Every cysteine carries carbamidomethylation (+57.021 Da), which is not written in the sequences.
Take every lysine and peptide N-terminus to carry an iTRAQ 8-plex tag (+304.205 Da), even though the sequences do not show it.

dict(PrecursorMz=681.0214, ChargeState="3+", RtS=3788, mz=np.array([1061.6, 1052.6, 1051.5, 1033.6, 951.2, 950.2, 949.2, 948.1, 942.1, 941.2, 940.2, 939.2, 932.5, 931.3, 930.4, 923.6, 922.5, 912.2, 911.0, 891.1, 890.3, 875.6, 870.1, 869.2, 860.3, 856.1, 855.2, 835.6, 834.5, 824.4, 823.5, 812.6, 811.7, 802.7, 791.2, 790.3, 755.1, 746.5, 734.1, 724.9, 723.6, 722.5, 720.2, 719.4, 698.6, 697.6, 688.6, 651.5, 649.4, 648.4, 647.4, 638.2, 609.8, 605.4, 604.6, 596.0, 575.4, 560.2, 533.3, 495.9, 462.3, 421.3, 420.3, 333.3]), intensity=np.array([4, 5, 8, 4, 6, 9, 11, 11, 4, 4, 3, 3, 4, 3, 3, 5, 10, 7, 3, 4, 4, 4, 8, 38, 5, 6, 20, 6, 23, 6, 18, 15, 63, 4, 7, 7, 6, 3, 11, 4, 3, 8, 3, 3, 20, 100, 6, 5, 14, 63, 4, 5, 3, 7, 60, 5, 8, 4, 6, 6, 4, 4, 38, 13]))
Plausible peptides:
- DLDADREVTFLEASR: 99%
PTMs: only the fixed ones | Elemental formula: C80[13C]7H141N24[15N]O31 | Calculated mass: 2040.0431 Da | Mass error: -0.3 ppm | Explained intensity: 68% | Bond coverage: 12 of 14 | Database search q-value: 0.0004 | Protein: Ras-related protein Rab-4A (Rab4a, P05714) | Observed mass: 2040.042 Da | Order taken from the database: A13-R15
Identified fragments: 333.3 [y3] | 420.3 [b1] | 421.3 [b1 M+1] | 462.3 [y4] | 495.9 [b6++] | 533.3 [b2] | 575.4 [y5] | 604.6 [y10++] | 648.4 [b3] | 649.4 [b3 M+1] | 697.6 [y12++] | 719.4 [b4] | 722.5 [y6] | 723.6 [y6 M+1] | 734.1 [b10++] | 755.1 [y13++] | 811.7 [y14++] | 823.5 [y7] | 824.4 [y7 M+1] | 834.5 [b5] | 835.6 [b5 M+1] | 855.2 [b12++] | 922.5 [y8] | 923.6 [y8 M+1] | 1033.6 [y9-H2O] | 1051.5 [y9] | 1052.6 [y9 M+1]

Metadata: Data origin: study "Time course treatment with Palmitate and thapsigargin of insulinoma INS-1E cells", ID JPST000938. This sample is of Rattus rattus origin. Protease for the digest: trypsin. Instrument: LTQ Orbitrap Velos, CID. The fragment scans are low resolution (about ±0.5 m/z).